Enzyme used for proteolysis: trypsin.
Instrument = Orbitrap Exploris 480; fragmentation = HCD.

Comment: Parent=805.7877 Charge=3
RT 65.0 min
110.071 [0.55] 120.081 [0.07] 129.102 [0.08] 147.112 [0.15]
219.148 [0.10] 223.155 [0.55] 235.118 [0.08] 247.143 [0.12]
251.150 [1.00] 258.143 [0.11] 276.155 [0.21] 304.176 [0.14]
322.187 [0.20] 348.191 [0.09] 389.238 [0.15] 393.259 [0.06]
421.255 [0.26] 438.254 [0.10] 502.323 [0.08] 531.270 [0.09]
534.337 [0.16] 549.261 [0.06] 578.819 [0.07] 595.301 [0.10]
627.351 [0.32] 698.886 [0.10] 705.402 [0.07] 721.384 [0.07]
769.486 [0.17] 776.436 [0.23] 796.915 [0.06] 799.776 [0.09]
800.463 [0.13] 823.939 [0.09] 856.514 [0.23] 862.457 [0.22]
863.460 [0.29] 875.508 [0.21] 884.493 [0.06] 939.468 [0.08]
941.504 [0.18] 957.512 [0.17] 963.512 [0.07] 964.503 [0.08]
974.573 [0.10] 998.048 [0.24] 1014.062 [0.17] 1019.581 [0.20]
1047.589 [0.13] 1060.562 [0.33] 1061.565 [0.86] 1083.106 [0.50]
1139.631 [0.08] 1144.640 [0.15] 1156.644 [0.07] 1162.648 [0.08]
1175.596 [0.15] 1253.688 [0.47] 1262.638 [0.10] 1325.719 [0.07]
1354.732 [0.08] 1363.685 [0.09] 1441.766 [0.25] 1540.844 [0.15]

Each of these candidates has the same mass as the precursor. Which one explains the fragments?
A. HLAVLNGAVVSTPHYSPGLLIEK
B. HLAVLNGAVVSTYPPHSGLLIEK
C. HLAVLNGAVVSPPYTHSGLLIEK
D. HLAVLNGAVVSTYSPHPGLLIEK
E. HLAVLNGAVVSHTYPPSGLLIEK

It is A, HLAVLNGAVVSTPHYSPGLLIEK. Matched b and y ions: 35 for A, 29 for B, 25 for C, 31 for D and 26 for E.

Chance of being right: 99%
Peak annotations: 147.11 [y1], 276.16 [y2], 389.24 [y3], 502.32 [y4], 769.49 [y7], 856.51 [y8], 1019.58 [y9], 1156.64 [y10], 578.82 [y10 2+], 1253.69 [y11], 627.35 [y11 2+], 1354.73 [y12], 1441.77 [y13], 721.38 [y13 2+], 1540.84 [y14], 884.49 [y17 2+], 941.50 [y18 2+], 998.05 [y19 2+], 1047.59 [y20 2+], 1083.11 [y21 2+], 1139.63 [y22 2+], 251.15 [b2], 322.19 [b3], 421.26 [b4], 534.34 [b5], 705.40 [b7], 776.44 [b8], 875.51 [b9], 438.25 [b9 2+], 974.57 [b10], 1162.65 [b12], 698.89 [b14 2+], 823.94 [b16 2+], 957.51 [b19 2+], 1014.06 [b20 2+], 129.10 [y1-H2O], 258.14 [y2-H2O], 304.18 [b3-H2O], 1144.64 [b12-H2O], 863.46 [b17-H2O 2+], 223.16 [a2], 393.26 [a4], 799.78 [prec-H2O 3+], 235.12 [PH internal], 110.07 [imm H]
Apparently also in the isolation window: VFTSNPTPAVLC(+57.02)FR [z=2] - 247.14 [b2], 348.19 [b3], 595.30 [y4], 862.46 [y7], 963.51 [y8], 1060.56 [y9]